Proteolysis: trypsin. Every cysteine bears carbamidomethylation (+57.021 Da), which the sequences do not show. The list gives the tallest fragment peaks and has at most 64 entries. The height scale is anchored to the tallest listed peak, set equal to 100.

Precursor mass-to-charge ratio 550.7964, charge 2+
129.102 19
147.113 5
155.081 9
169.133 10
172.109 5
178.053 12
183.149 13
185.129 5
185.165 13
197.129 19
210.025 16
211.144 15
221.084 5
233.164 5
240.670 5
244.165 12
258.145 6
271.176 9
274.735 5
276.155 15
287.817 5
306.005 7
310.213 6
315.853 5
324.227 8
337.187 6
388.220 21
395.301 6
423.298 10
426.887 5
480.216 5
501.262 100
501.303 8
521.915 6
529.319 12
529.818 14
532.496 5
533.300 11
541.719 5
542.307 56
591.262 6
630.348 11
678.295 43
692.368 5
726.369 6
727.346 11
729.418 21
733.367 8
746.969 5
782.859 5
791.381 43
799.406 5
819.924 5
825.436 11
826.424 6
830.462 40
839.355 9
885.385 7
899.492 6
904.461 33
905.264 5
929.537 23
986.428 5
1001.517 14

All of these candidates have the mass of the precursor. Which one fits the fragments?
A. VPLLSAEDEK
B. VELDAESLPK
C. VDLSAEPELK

Selected: A, VPLLSAEDEK. Matched b and y ions stand at 12 for A, 4 for B and 3 for C.

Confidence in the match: 99%
Ion assignments:
y1 147.113
y2 276.155
y5 591.262
y6 678.295
y7 791.381
y8 904.461
y9 1001.517
y9(2+) 501.262
b2 197.129
b3 310.213
b4 423.298
b8 825.436
y1-H2O 129.102
y2-H2O 258.145
a2 169.133
a4 395.301
internal PLL 324.227